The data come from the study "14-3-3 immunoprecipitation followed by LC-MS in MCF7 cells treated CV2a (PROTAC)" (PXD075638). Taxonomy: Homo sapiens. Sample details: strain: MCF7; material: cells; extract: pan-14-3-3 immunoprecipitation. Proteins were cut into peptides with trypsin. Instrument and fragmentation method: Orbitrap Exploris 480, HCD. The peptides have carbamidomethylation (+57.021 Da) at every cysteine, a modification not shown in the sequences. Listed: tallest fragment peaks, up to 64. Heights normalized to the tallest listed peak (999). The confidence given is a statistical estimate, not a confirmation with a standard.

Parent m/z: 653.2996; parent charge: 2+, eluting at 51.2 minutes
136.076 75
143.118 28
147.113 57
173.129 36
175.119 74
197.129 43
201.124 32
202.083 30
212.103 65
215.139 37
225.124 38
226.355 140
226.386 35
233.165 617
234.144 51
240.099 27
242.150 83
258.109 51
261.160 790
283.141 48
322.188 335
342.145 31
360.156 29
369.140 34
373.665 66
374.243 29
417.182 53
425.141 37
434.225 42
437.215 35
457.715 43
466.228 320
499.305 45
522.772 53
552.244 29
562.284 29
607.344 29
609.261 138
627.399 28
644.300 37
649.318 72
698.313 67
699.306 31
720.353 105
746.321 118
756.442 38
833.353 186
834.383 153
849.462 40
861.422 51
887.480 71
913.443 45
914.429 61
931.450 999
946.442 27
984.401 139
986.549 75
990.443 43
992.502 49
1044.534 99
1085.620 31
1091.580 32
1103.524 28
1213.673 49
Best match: [Gln->pyro-Glu]-QTFLSHGDDFR
Probability correct: 99%
Other possibilities: -
Molecular formula: C58H80N16O19; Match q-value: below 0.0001; From protein: Protein FAM83H (FAM83H, Q6ZRV2); Position in protein: 432-442
Peak annotations: y2 = 322.188, y7 = 833.353, b9 = 984.401, y5 = 609.261, y6 = 746.321, y1 = 175.119, y6(2+) = 373.665, y7(2+) = 417.182, precursor-18(2+) = 644.300, internal HGDD = 425.141, y3 = 437.215, b3-18 = 342.145, y4 = 552.244, b3 = 360.156, y8 = 946.442